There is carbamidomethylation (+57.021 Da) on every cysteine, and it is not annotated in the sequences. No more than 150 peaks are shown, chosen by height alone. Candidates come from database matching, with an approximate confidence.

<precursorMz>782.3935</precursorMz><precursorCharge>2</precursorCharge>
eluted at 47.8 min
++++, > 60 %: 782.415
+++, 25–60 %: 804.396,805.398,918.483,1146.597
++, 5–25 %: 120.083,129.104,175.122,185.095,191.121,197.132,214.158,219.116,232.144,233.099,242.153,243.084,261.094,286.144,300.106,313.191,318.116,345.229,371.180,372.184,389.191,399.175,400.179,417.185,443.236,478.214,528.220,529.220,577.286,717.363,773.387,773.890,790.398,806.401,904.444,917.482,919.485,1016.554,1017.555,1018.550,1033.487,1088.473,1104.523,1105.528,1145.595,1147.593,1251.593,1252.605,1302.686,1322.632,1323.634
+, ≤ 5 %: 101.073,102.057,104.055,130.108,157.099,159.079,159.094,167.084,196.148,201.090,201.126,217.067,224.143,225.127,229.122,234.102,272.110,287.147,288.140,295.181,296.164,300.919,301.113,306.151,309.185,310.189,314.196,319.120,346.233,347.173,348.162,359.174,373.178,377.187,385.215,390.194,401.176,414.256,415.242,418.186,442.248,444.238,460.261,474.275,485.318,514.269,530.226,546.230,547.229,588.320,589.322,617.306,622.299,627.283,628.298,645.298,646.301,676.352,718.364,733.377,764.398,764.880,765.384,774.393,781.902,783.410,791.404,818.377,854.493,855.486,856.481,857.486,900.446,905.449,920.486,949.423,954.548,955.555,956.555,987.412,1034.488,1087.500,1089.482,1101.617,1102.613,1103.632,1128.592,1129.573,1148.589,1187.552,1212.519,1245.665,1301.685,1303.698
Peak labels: a1 = 101.073 | Imm-E = 102.057 | Imm-M = 104.055 | Imm-F = 120.083 | y1 = 175.122 | a2 = 214.158 | b2-H2O = 224.143 | b2-NH3 = 225.127 | y2 = 232.144 | b2 = 242.153 | b3-H2O = 295.181 | b3-NH3 = 296.164 | b3 = 313.191 | b3 M+1 = 314.196 | y3 = 347.173 | internal FAE = 348.162 | b4-H2O = 442.248 | b4-NH3 = 443.236 | b4-NH3 M+1 = 444.238 | b4 = 460.261 | y4 = 478.214 | b5-NH3 = 514.269 | y5 = 577.286 | y6 = 676.352 | y7 = 733.377 | p-H2O²⁺ = 773.387 | p-H2O²⁺ M+1 = 773.890 | p-H2O²⁺ M+2 = 774.393 | y8 = 790.398 | y8 M+1 = 791.404 | y9 = 904.444 | y9 M+1 = 905.449 | y10 = 1033.487 | y10 M+1 = 1034.488 | y11-NH3 = 1087.500 | y11 = 1104.523 | y11 M+1 = 1105.528 | y12 = 1251.593 | y12 M+1 = 1252.605 | y13 = 1322.632 | y13 M+1 = 1323.634
Likeliest peptide: QLAFAENGGVVMDGR - secure
PTMs: none; Theoretical neutral mass: 1562.7511 Da; Mass error: +13.6 ppm; Share of listed intensity explained: 30%; Backbone bonds with an ion: 13 of 14; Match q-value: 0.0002
Likely co-fragmented peptide: EMGVEVISENEGLR (2+), giving b2 = 261.094 | b3 = 318.116 | y3 = 345.229 | b4 = 417.185 | y4 = 474.275 | b5 = 546.230 | y5 = 588.320 | b6 = 645.298 | y6 = 717.363 | y7 = 804.396 | y8 = 917.482 | y9 = 1016.554 | y10 = 1145.595 | y12 = 1301.685

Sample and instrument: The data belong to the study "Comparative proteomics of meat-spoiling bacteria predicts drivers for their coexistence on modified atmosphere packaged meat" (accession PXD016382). The sample: material: bacterial cells; medium: meat simulation medium; time: exponential growth phase. Digestion of the proteins employed trypsin. Precursors were fragmented using HCD; instrument: Q Exactive HF-X.